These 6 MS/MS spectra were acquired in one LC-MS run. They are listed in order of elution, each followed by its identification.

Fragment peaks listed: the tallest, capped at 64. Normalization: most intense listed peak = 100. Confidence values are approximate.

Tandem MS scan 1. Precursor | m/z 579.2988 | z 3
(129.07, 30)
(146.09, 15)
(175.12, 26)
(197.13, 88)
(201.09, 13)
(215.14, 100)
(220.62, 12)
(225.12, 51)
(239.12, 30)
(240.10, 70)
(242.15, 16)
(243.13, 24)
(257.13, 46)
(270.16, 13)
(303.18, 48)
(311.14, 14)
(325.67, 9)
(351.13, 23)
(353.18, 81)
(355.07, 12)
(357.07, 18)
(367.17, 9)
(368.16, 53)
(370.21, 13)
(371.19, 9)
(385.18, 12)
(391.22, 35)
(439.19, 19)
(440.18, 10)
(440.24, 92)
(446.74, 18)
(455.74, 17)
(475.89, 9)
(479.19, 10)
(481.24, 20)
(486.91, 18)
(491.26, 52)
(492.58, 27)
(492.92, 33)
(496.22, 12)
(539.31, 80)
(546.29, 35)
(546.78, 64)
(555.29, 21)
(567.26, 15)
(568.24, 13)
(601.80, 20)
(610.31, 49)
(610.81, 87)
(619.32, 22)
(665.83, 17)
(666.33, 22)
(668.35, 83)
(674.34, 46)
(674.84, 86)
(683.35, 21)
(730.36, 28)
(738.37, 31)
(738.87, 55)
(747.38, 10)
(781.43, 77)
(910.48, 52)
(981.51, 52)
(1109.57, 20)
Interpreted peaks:
- 175.12: y1 +R
- 303.18: y2 +Q
- 440.24: y3 +H
- 220.62: y3^2+
- 539.31: y4 +V
- 270.16: y4^2+
- 668.35: y5 +E
- 781.43: y6 +L
- 391.22: y6^2+
- 910.48: y7 +E
- 455.74: y7^2+
- 981.51: y8 +A
- 491.26: y8^2+
- 1109.57: y9 +Q
- 555.29: y9^2+
- 619.32: y10^2+ +Q
- 683.35: y11^2+ +Q
- 747.38: y12^2+ +Q
- 243.13: b2 +Q(+0.98)L
- 371.19: b3 +Q
- 325.67: y5-H2O^2+
- 446.74: y7-H2O^2+
- 546.29: y9-H2O^2+
- 546.78: y9-NH3^2+
- 610.31: y10-H2O^2+
- 610.81: y10-NH3^2+
- 674.34: y11-H2O^2+
- 674.84: y11-NH3^2+
- 738.37: y12-H2O^2+
- 738.87: y12-NH3^2+
- 225.12: b2-H2O
- 353.18: b3-H2O
- 481.24: b4-H2O
- 215.14: a2
- 201.09: int(AE)
- 242.15: int(LQ)
- 257.13: int(QQ)
- 370.21: int(LQQ)
- 385.18: int(QQQ)
Proposed peptide: Q(+0.98)LQQQQAELEVHQR
Reliability: 0.90
Not ruled out: -
Error: +5.6 ppm; Taxon: Homo sapiens

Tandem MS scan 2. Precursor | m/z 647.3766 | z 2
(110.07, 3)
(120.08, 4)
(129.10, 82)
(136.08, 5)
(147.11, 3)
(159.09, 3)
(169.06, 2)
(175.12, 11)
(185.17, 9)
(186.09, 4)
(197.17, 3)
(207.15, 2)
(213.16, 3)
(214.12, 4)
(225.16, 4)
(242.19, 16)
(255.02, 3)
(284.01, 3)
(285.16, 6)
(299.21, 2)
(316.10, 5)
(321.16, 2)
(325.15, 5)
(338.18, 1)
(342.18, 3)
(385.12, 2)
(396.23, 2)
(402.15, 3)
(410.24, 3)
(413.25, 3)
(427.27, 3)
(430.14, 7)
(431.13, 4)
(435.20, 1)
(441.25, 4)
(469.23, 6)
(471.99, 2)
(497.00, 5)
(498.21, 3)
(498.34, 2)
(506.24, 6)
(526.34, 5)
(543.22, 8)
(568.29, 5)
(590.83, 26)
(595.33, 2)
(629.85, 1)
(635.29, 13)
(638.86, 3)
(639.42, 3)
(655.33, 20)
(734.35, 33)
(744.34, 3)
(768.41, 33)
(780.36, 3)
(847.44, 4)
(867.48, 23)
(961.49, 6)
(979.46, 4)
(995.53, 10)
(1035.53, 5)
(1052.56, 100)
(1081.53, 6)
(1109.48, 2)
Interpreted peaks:
- 175.12: y1 +R
- 338.18: y2 +Y
- 469.23: y3 +M
- 568.29: y4 +V
- 655.33: y5 +S
- 768.41: y6 +L
- 867.48: y7 +V
- 995.53: y8 +Q
- 1052.56: y9 +G
- 590.83: y10^2+ +K
- 242.19: b2 +LK
- 299.21: b3 +G
- 427.27: b4 +Q
- 526.34: b5 +V
- 639.42: b6 +L
- 321.16: y2-NH3
- 1035.53: y9-NH3
- 225.16: b2-NH3
- 410.24: b4-NH3
- 498.34: a5
- 638.86: prec-NH3^2+
- 185.17: int(VL-CO)
- 186.09: int(GQ)
- 213.16: int(VL)
- 285.16: int(GQV)
- 413.25: int(KGQV)
- 136.08: immonium Y
Proposed peptide: LKGQVLSVMYR
Reliability: 0.99
Not ruled out: -
Error: +8.6 ppm; Taxon: Homo sapiens

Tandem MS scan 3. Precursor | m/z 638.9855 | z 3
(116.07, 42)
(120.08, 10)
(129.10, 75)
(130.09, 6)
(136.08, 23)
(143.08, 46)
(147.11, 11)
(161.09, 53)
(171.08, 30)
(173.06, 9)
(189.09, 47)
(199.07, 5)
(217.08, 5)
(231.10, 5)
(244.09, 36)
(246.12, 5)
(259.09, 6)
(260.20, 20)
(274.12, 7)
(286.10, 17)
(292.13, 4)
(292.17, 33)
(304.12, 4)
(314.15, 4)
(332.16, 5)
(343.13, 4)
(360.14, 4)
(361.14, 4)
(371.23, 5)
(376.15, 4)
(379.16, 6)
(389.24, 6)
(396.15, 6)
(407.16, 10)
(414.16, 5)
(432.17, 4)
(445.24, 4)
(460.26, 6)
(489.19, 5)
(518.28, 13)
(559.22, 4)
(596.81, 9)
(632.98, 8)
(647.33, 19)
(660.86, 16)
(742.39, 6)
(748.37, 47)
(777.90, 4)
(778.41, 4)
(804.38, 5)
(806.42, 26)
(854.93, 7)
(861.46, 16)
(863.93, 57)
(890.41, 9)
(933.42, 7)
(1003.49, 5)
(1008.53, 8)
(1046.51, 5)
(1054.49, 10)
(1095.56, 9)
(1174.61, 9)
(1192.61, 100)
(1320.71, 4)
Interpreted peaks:
- 147.11: y1 +K
- 260.20: y2 +L
- 389.24: y3 +E
- 518.28: y4 +Q(+0.98)
- 647.33: y5 +E
- 748.37: y6 +T
- 861.46: y7 +L
- 1008.53: y8 +F
- 1095.56: y9 +S
- 1192.61: y10 +P
- 596.81: y10^2+
- 1320.71: y11 +K
- 660.86: y11^2+
- 742.39: y12^2+ +Y
- 777.90: y13^2+ +A
- 806.42: y14^2+ +G
- 863.93: y15^2+ +D
- 189.09: b2 +ST
- 304.12: b3 +D
- 361.14: b4 +G
- 432.17: b5 +A
- 1054.49: b10
- 129.10: y1-H2O
- 130.09: y1-NH3
- 371.23: y3-H2O
- 1174.61: y10-H2O
- 854.93: y15-H2O^2+
- 171.08: b2-H2O
- 286.10: b3-H2O
- 343.13: b4-H2O
- 414.16: b5-H2O
- 161.09: a2
- 632.98: prec-H2O^3+
- 173.06: int(DG)
- 199.07: int(TD-H2O)
- 217.08: int(TD)
- 231.10: int(TE)
- 244.09: int(DGA)
- 259.09: int(EQ(+0.98))
- 292.13: int(GAY)
- 292.17: int(YK)
- 314.15: int(PSF-H2O)
- 332.16: int(PSF)
- 360.14: int(TEQ(+0.98))
- 407.16: int(DGAY)
- 445.24: int(PSFL)
- 460.26: int(AYKP)
- 489.19: int(TEQ(+0.98)E)
- 120.08: immonium F
- 136.08: immonium Y
Proposed peptide: STDGAYKPSFLTEQ(+0.98)ELK
Reliability: 0.99
Not ruled out: -
Error: +4.6 ppm; Taxon: Homo sapiens

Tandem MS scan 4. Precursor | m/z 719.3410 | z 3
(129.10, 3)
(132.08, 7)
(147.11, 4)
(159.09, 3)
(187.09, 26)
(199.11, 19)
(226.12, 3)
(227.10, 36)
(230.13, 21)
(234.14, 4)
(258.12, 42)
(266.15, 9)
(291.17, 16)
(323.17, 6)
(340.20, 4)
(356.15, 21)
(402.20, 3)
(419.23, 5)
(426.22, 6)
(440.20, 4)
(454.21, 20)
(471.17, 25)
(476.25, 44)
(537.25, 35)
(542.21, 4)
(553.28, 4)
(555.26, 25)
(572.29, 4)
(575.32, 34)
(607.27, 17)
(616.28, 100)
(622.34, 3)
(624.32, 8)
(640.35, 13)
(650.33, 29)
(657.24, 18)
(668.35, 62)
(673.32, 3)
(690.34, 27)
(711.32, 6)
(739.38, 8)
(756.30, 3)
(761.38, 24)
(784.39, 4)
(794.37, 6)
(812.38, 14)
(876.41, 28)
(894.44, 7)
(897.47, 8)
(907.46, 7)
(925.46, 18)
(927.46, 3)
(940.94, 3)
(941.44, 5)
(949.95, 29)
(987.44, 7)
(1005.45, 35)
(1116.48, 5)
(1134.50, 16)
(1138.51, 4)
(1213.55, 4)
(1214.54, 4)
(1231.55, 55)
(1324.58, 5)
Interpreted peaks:
- 147.11: y1 +K
- 234.14: y2 +S
- 291.17: y3 +G
- 419.23: y4 +Q
- 476.25: y5 +G
- 575.32: y6 +V
- 690.34: y7 +D
- 761.38: y8 +A
- 876.41: y9 +D
- 1005.45: y10 +E
- 1134.50: y11 +E
- 1231.55: y12 +P
- 616.28: y12^2+
- 949.95: y19^2+
- 258.12: b2 +AW
- 711.32: b7
- 812.38: b8 +T
- 925.46: b9 +I
- 129.10: y1-H2O
- 402.20: y4-NH3
- 673.32: y7-NH3
- 987.44: y10-H2O
- 1116.48: y11-H2O
- 607.27: y12-H2O^2+
- 940.94: y19-H2O^2+
- 941.44: y19-NH3^2+
- 794.37: b8-H2O
- 907.46: b9-H2O
- 230.13: a2
- 784.39: a8
- 897.47: a9
- 199.11: int(PE-CO)
- 226.12: int(PAG)
- 227.10: int(PE)
- 266.15: int(PPA)
- 323.17: int(PPAG)
- 356.15: int(PEE)
- 454.21: int(PPAGM)
- 471.17: int(PEED)
- 542.21: int(PEEDA)
- 555.26: int(PPAGMT)
- 657.24: int(PEEDAD)
- 159.09: immonium W
Proposed peptide: AWPPAGMTIPEEDADVGQGSK
Reliability: 0.99
Not ruled out: -
Error: +5.6 ppm; Taxon: Homo sapiens

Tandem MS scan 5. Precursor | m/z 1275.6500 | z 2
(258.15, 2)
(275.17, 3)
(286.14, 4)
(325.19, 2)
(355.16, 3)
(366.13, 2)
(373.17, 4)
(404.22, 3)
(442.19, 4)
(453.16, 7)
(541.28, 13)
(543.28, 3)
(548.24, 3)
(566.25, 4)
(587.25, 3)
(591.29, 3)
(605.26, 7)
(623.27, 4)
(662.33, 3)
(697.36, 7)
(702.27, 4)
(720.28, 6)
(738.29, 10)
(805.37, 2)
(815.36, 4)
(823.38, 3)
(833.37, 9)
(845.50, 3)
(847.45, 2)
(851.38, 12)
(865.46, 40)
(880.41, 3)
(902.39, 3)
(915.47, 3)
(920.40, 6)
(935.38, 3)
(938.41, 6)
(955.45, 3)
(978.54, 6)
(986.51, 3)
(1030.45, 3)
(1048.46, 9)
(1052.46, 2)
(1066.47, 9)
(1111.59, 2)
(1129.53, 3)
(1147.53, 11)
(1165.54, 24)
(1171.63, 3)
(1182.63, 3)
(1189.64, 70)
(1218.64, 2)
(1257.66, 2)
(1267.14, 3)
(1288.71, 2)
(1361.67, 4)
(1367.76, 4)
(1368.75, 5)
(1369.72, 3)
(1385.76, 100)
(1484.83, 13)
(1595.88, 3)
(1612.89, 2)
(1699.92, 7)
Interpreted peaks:
- 275.17: y3 +AGK
- 404.22: y4 +E
- 541.28: y5 +H
- 697.36: y7 +GV
- 865.46: y9 +PA
- 978.54: y10 +L
- 1189.64: y12 +PN
- 1288.71: y13 +V
- 1385.76: y14 +P
- 1484.83: y15 +V
- 1612.89: y16 +Q
- 1699.92: y17 +S
- 286.14: b3 +DGL
- 373.17: b4 +S
- 623.27: b6 +SY
- 738.29: b7 +D
- 851.38: b8 +L
- 938.41: b9 +S
- 1066.47: b10 +Q
- 1165.54: b11 +V
- 1361.67: b13 +PV
- 847.45: y9-H2O
- 1171.63: y12-H2O
- 1367.76: y14-H2O
- 355.16: b4-H2O
- 442.19: b5-H2O
- 605.26: b6-H2O
- 833.37: b8-H2O
- 920.40: b9-H2O
- 1048.46: b10-H2O
- 1147.53: b11-H2O
- 258.15: a3
- 1267.14: prec-NH3^2+
- 325.19: int(QVP)
- 366.13: int(SYD)
- 453.16: int(SSYD)
- 591.29: int(PAGVHE)
Proposed peptide: DGLSSYDLSQVPVPNLPAGVHEAGK
Reliability: 0.99
Not ruled out: -
Error: +3.6 ppm; Taxon: Homo sapiens

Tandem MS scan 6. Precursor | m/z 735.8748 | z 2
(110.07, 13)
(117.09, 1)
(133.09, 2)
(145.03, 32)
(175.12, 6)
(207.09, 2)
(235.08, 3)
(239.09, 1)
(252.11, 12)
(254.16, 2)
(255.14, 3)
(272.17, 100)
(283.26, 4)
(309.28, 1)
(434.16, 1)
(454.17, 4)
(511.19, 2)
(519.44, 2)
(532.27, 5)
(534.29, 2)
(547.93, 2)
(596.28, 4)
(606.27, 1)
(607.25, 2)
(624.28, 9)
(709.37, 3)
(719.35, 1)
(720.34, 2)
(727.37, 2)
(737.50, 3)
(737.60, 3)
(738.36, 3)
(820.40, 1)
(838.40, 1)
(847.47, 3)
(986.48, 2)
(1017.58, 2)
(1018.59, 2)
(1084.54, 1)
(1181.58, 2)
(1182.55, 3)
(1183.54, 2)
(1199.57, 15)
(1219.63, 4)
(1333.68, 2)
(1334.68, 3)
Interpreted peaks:
- 175.12: y1 +R
- 272.17: y2 +P
- 847.47: y7
- 1017.58: y9 +GI
- 1219.63: y11 +SD
- 1333.68: y12 +N
- 252.11: b2 +HN
- 454.17: b4 +SD
- 511.19: b5 +G
- 624.28: b6 +I
- 838.40: b8 +IT
- 1084.54: b10 +FV
- 1199.57: b11 +D
- 254.16: y2-H2O
- 255.14: y2-NH3
- 235.08: b2-NH3
- 606.27: b6-H2O
- 607.25: b6-NH3
- 719.35: b7-H2O
- 720.34: b7-NH3
- 820.40: b8-H2O
- 1182.55: b11-NH3
- 596.28: a6
- 727.37: prec-NH3^2+
- 110.07: immonium H
- 1018.59: y9 isotope
- 1334.68: y12 isotope
Proposed peptide: HNSDGIITFVDPR
Reliability: 0.99
Not ruled out: -
Error: +5.9 ppm; Taxon: Homo sapiens

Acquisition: The origin of the sample is Homo sapiens. Protease used: trypsin. Fragmented by HCD.